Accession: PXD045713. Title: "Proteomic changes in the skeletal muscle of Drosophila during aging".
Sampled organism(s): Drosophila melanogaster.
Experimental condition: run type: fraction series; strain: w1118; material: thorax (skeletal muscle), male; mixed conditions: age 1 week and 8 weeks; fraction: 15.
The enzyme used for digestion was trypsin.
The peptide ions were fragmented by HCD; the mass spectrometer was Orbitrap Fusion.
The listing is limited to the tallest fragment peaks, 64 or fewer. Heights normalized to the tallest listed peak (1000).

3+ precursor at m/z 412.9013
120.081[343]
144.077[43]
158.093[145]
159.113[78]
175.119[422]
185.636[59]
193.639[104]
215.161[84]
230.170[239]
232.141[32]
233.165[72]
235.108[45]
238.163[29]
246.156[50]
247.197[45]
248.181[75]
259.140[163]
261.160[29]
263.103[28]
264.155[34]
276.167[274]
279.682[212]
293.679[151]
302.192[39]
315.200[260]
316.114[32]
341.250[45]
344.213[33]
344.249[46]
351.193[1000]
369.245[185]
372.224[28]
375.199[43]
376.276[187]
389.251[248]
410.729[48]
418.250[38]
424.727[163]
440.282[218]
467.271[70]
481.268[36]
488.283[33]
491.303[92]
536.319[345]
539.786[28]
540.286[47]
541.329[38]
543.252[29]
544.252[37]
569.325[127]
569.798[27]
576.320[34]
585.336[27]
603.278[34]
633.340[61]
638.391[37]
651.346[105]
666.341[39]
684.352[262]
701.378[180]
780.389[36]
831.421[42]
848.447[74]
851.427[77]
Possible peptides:
1. [+229.1629]-RAEDFITR (99%)
Formula: C51[13C]4H90N15[15N]O16 | Share of listed intensity explained: 69% | Bonds covered: 7 of 7 | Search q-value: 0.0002 | Order taken from the database: none
Fragment matches:
ion	m/z
Imm-F	120.081
y1-NH3+	158.093
y1+	175.119
b1++	193.639
whole tag	230.170
FI-CO internal	233.165
DF-CO internal	235.108
y2-NH3+	259.140
FI internal	261.160
DF internal	263.103
y2+	276.167
b3++	293.679
AED internal	316.114
b4++	351.193
y3-NH3+	372.224
y3+	389.251
b5++	424.727
b2-NH3+	440.282
b6++	481.268
y4+	536.319
b3-NH3+	569.325
y5-H2O+	633.340
y5+	651.346
b4-NH3+	684.352
b4+	701.378
y6+	780.389
b5-NH3+	831.421
b5+	848.447
y7+	851.427